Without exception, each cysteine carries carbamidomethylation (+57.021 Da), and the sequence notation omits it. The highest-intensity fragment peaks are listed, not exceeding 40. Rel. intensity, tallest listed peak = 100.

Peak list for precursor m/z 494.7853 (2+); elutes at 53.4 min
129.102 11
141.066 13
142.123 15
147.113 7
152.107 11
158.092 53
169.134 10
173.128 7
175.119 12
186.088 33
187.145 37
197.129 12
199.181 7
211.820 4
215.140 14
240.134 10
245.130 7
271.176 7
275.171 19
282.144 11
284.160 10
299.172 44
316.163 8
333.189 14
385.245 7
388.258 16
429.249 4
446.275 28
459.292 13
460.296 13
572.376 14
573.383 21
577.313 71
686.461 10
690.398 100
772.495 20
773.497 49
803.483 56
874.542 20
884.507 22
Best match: NALLMLASR
Match confidence: almost certain
Alternatives: none in contention
Modified residues: none; Elemental formula: C42H77N13O12S; Intensity explained: 53%; Cleavages seen: 6 of 8; From protein: Probable periplasmic serine endoprotease DegP-like (BruAb1_1389, Q57CB4); Position in protein: 504-512; Organism: Brucella abortus; Precursor neutral mass: 987.556 Da
Fragment annotation:
129.102 11 none
141.066 13 none
142.123 15 none
147.113 7 none
152.107 11 none
158.092 53 a2
169.134 10 none
173.128 7 none
175.119 12 y1
186.088 33 b2
187.145 37 none
197.129 12 none
199.181 7 none
211.820 4 none
215.140 14 none
240.134 10 none
245.130 7 int(LM)
271.176 7 a3
275.171 19 none
282.144 11 b3-17
284.160 10 none
299.172 44 b3
316.163 8 y3-17
333.189 14 y3
385.245 7 none
388.258 16 none
429.249 4 y4-17
446.275 28 y4
459.292 13 none
460.296 13 none
572.376 14 none
573.383 21 none
577.313 71 y5
686.461 10 none
690.398 100 y6
772.495 20 none
773.497 49 none
803.483 56 y7
874.542 20 none
884.507 22 none
Probably co-isolated: LTSLLALGAK, 2+, precursor 493.82. Ions: y1 147.113, b2 215.140, y3 275.171, y4 388.258, y5 459.292, y6 572.376, y8 772.495

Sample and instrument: Species sampled: Brucella abortus. Experimental condition: strain: 104-M; material: cells. The digest was prepared with trypsin. Instrument used: Q Exactive.